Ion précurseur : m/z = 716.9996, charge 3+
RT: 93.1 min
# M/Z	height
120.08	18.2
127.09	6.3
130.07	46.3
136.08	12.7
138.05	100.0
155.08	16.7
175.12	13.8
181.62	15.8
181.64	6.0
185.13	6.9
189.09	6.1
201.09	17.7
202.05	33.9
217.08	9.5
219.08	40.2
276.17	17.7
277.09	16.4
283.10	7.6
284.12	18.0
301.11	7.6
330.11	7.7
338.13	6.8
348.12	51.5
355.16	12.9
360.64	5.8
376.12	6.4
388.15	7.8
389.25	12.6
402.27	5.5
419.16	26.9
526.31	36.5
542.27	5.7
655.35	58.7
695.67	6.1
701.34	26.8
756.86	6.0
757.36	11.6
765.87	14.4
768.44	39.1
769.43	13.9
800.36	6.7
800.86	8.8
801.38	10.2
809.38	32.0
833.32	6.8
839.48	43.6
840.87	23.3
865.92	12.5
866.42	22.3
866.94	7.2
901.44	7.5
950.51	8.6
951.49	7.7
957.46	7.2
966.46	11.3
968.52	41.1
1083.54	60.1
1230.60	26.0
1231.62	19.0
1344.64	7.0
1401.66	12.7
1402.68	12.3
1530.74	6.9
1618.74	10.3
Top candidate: AM(+15.99)EALSEGNFDEAIEHLTR, probability 0.99
PTMs: oxidation on M2 | Elemental formula: C90H141N25O34S | Calculated mass: 2147.9793 Da | Precursor mass error: -1.1 ppm | Matched intensity: 70% | Cleavages seen: 17 of 18 | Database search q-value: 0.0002 | Neutral mass: 2147.977 Da
Labelled peaks: 1083.54 y9, 655.35 y5, 348.12 b3, 839.48 y7, 968.52 y8, 219.08 b2, 768.44 y6, 526.31 y4, 809.38 y14++, 419.16 b4, 701.34 y12++, 1230.60 y10, 866.42 y15++ isotope, 120.08 immonium F, 284.12 b3-CH4SO, 276.17 y2, 201.09 internal EA, 155.08 b2-CH4SO, 277.09 internal M(+15.99)E, 765.87 y13++, 175.12 y1, 355.16 b4-CH4SO, 1401.66 y12, 389.25 y3, 865.92 y15++, 757.36 y13-NH3++, 217.08 internal SE, 800.86 y14-NH3++, 950.51 y8-H2O, 388.15 internal SEGN, 951.49 y8-NH3, 330.11 b3-H2O, 301.11 internal EGN, 283.10 internal EGN-H2O, 901.44 y16++, 957.46 y17-NH3++, 1344.64 y11, 1530.74 y13, 185.13 internal AL, 800.36 y14-H2O++, 695.67 prec-CH4SO+++, 189.09 internal SE-CO, 756.86 y13-H2O++, 542.27 y9++

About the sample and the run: Sampled organism(s): Arabidopsis thaliana. Experimental condition: genotype: DCS3 overexpression (HA tag); treatment: immunoprecipitation bait DCS3 (HA tag). The protease here was trypsin. Fragment spectra were generated by HCD and measured on Orbitrap Fusion.